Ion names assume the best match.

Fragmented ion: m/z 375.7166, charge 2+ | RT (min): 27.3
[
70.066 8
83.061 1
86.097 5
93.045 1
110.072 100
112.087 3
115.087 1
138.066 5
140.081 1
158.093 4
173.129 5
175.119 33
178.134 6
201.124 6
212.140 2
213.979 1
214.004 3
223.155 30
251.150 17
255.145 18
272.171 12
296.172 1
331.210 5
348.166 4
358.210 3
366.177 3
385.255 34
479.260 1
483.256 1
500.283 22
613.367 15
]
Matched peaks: 358.210 -> y3 | 500.283 -> y5 | 613.367 -> y6 | 251.150 -> b2 | 483.256 -> y5-NH3 | 223.155 -> a2 | 70.066 -> immonium P | 86.097 -> immonium L/I | 110.072 -> immonium H
Best hit: HIAANPK
Certainty: medium
Precursor neutral mass: 749.419 Da

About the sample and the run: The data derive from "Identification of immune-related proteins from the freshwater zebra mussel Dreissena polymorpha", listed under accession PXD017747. Organism of origin: Dreissena polymorpha. Enzymatic digestion was performed using trypsin. For these measurements the instrument was Q Exactive HF.